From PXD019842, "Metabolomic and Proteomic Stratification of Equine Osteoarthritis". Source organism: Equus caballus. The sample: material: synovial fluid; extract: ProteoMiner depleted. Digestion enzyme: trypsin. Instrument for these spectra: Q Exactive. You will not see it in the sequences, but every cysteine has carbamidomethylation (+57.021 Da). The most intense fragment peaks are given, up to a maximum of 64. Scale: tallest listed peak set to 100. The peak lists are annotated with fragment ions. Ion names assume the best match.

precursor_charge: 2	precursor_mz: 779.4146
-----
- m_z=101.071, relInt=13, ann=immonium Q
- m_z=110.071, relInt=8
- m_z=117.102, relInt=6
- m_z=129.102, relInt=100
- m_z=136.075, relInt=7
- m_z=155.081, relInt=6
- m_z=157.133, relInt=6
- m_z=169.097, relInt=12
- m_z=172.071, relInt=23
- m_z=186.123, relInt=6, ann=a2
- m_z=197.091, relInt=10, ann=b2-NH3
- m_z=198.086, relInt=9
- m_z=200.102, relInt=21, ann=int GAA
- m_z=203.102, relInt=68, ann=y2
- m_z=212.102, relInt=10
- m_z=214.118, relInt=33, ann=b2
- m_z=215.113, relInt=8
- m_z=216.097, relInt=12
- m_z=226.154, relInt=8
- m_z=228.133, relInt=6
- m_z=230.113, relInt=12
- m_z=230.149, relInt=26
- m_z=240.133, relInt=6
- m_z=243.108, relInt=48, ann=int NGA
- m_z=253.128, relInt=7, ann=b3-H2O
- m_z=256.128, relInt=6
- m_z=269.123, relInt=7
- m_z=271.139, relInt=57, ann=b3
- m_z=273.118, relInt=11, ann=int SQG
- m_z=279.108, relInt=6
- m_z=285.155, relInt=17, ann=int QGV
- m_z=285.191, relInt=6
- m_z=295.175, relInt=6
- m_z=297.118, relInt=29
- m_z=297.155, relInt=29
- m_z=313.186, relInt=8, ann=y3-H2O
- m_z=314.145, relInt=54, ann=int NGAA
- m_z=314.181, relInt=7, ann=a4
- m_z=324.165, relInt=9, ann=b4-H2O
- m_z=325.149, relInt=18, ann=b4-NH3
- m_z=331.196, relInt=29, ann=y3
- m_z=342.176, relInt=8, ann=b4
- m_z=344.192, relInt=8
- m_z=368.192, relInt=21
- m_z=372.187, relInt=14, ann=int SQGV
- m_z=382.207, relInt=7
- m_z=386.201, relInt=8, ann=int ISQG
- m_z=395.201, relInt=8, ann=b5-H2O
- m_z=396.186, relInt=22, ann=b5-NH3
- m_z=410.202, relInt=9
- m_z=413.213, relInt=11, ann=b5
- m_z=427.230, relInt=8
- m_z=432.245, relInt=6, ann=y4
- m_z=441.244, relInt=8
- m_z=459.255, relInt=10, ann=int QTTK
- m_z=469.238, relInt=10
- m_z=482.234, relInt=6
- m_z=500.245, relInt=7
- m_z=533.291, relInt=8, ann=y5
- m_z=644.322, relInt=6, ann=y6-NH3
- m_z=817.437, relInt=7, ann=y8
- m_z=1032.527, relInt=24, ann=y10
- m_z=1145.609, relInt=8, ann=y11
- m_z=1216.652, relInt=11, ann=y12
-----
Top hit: VNGAAISQGVQTTKPS (secure)
Modifications: none
Chemical formula: C65H112N20O24
Calculated monoisotopic mass: 1556.8158 Da
Explained intensity: 56%
Cleavages seen: 10 of 15
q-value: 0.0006
From protein: Immmunoglobulin lambda light chain variable region (IGL, A0A0A1E6L5)
Residues: 174-189
Species: Equus caballus
Observed mass: 1556.815 Da
Residues the ladder does not order: V1-N2, S7-Q8, G9-Q11, P15-S16